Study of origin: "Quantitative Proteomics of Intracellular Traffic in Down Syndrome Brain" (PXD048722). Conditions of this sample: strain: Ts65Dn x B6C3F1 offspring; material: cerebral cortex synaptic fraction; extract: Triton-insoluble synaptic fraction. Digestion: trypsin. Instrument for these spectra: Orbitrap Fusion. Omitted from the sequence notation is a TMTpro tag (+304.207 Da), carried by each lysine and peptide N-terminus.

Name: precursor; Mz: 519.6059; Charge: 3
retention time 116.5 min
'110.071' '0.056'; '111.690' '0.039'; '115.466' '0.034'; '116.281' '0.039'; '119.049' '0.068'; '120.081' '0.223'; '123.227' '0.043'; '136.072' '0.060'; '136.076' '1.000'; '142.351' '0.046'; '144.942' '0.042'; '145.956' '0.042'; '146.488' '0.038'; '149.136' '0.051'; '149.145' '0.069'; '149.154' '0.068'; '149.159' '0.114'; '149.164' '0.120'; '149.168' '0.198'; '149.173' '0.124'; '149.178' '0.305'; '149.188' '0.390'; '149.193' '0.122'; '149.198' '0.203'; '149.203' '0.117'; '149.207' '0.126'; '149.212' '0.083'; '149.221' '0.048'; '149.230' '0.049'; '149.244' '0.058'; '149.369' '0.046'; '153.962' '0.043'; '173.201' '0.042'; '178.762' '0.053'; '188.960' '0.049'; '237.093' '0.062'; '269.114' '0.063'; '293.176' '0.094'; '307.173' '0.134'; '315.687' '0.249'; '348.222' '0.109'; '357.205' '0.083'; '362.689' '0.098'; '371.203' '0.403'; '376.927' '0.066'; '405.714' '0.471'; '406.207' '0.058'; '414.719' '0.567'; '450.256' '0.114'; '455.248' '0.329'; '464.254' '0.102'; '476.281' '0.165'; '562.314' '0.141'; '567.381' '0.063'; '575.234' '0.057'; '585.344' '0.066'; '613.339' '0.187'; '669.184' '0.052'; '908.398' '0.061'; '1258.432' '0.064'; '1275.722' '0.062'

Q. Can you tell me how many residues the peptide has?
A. A total of 11 residues.

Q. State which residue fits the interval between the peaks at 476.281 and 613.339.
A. The difference is 137.058, which corresponds to histidine (H), residue mass 137.059.

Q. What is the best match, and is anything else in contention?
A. GNHQSVLTFYS - 98%

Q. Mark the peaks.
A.
| m/z | ion |
|---|---|
| 110.071 | Imm-H |
| 120.081 | Imm-F |
| 136.076 | Imm-Y |
| 269.114 | y2+ |
| 307.173 | b3++ |
| 362.689 | b4-NH3++ |
| 371.203 | b4++ |
| 405.714 | b5-H2O++ |
| 406.207 | b5-NH3++ |
| 414.719 | b5++ |
| 455.248 | b6-H2O++ |
| 464.254 | b6++ |
| 476.281 | b2+ |
| 562.314 | b8-H2O++ |
| 585.344 | a3+ |
| 613.339 | b3+ |

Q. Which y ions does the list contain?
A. y2.